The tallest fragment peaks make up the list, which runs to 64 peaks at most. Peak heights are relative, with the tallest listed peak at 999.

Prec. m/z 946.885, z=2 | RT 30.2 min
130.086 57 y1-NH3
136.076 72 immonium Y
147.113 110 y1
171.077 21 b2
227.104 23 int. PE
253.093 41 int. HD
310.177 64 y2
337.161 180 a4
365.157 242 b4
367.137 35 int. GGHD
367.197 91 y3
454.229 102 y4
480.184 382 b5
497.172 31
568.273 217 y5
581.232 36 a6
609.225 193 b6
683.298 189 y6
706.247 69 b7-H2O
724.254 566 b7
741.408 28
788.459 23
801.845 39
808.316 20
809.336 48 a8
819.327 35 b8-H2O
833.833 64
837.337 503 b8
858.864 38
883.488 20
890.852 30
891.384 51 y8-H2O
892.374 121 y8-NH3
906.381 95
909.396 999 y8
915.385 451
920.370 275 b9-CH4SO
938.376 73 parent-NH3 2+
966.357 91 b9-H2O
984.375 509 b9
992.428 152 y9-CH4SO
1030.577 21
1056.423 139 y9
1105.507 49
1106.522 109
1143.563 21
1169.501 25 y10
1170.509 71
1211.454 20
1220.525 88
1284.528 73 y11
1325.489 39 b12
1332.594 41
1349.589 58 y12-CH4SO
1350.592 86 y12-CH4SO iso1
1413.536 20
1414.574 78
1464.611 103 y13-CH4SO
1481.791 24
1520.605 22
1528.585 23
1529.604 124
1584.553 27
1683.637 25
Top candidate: (+42.01)-AGGHDEDLM(+15.99)PEDNSGYK - high
Formula: C77H113N21O33S | Cleavages seen: 13 of 16 | Protein match: Rho GDP-dissociation inhibitor (SMACR_04679, A0A8S8ZS16) | Organism: Sordaria macrospora | Precursor neutral mass: 1891.755 Da

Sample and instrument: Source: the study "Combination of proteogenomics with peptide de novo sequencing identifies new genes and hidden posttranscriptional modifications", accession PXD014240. Species of origin: Sordaria macrospora. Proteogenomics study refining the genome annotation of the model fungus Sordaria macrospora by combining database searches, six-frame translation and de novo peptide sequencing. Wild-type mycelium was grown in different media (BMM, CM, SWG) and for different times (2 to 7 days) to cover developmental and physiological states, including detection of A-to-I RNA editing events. The peptides result from digestion with trypsin.